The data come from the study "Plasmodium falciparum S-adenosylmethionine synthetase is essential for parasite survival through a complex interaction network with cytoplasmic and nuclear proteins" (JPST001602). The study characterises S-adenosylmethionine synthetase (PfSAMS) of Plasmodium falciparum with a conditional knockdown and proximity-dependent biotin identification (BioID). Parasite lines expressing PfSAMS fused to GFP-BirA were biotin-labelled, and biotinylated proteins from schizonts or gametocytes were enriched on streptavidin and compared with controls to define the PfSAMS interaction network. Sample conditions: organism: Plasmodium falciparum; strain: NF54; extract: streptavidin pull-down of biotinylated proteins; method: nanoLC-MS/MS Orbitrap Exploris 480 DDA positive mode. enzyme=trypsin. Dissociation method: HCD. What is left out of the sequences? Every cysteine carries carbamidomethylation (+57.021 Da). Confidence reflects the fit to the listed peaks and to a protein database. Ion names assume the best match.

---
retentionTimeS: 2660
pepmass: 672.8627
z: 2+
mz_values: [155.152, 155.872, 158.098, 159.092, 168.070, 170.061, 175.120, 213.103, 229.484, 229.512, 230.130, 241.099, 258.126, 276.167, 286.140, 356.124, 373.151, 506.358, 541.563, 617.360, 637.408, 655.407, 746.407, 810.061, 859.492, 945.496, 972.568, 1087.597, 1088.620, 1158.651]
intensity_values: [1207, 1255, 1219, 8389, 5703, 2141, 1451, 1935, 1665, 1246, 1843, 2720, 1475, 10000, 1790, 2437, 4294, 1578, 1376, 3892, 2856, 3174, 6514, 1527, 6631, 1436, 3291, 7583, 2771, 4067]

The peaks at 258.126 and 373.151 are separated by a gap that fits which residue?
The difference is 115.025, which corresponds to aspartate (D), residue mass 115.027.

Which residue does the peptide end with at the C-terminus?
R (arginine).

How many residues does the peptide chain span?
11 residues in total.

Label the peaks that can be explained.
175.12 y1 +R, 276.17 y2 +T, 617.36 y5 +LID, 746.41 y6 +E, 859.49 y7 +L, 972.57 y8 +L, 1087.60 y9 +D, 1158.65 y10 +A, 258.13 b2 +WA, 373.15 b3 +D, 230.13 a2, 159.09 imm(W)

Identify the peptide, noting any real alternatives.
WADLLELIDTR (prob. 99%)

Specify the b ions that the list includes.
b2 and b3.

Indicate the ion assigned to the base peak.
The peak at m/z 276.167 is the ion y2, which here means the last 2 residues (TR), charge 1+.